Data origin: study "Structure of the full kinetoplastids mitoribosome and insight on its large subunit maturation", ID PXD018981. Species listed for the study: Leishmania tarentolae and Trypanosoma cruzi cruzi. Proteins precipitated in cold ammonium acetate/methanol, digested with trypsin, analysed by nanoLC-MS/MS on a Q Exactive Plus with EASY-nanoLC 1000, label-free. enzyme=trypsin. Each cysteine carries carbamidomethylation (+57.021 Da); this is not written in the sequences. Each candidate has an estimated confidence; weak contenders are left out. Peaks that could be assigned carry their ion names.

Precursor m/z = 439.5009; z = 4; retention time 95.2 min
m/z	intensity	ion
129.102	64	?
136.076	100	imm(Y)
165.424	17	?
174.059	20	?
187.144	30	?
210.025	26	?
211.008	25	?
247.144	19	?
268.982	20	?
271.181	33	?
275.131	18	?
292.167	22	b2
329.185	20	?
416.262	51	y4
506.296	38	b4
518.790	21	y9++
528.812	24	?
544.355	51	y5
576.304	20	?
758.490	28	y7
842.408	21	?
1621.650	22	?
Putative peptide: YKITVNDYTIKAVAR
ID confidence: very likely
Calculated monoisotopic mass: 1753.9727 Da; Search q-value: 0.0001; Measured neutral mass: 1753.974 Da; Order not fixed by the main ion series: Y1-K2, I3-T4, V5-N6, D7-Y8, T9-I10, A12-R15